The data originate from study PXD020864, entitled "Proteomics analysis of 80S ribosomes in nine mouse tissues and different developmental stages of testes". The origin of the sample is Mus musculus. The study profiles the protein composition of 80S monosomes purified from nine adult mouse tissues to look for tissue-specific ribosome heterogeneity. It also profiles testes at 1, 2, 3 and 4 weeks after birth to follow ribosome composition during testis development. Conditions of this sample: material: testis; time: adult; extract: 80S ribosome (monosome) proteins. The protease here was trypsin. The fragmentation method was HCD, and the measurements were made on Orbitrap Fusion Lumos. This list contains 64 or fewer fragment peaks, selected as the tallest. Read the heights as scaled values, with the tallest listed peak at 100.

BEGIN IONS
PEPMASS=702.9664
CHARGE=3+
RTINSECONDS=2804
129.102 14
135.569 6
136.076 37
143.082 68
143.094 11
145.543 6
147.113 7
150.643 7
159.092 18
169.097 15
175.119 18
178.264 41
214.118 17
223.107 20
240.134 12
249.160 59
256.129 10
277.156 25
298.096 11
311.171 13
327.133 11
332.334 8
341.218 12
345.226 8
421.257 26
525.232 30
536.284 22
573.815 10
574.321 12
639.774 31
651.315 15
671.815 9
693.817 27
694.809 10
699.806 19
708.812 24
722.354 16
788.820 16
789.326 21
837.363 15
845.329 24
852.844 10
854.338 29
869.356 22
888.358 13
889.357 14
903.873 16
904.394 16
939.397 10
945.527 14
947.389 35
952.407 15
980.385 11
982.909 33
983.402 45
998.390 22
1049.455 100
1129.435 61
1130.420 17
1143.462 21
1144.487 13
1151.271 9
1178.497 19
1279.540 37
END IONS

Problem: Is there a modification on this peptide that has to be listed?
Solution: Yes, carbamidomethylation on C7.

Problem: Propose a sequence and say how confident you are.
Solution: AAASVMC[Carbamidomethyl]HTEPDDADDFVR
Chance of being right: 0.99

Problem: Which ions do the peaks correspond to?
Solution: b2 143.082 | y1 175.119 | b3 214.118 | int. C[Carbamidomethyl]H 298.096 | y3 421.257 | y9^2+ 525.232 | y4 536.284 | y5 651.315 | y12-H2O^2+ 699.806 | y12^2+ 708.812 | y6 722.354 | y13^2+ 788.820 | y13^2+ isotope 789.326 | y7 837.363 | y14-H2O^2+ 845.329 | y14^2+ 854.338 | y15^2+ 903.873 | y16^2+ 947.389 | y8 952.407 | y17^2+ 982.909 | y17^2+ isotope 983.402 | y9 1049.455 | y10 1178.497 | y11 1279.540

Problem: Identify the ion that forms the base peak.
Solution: The signal at m/z 1049.455 corresponds to y9, namely the last 9 residues (PDDADDFVR), charge 1+.

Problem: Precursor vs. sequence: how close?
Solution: The calculated m/z comes out at 702.9667, for an error of -0.4 ppm.

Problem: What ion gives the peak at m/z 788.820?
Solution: At m/z 788.820: y13^2+, corresponding to the last 13 residues (CHTEPDDADDFVR), charge 2+.

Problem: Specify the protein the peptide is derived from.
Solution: Testis-expressed protein 30 (Tex30, Q3TUU5), residues 107 to 125.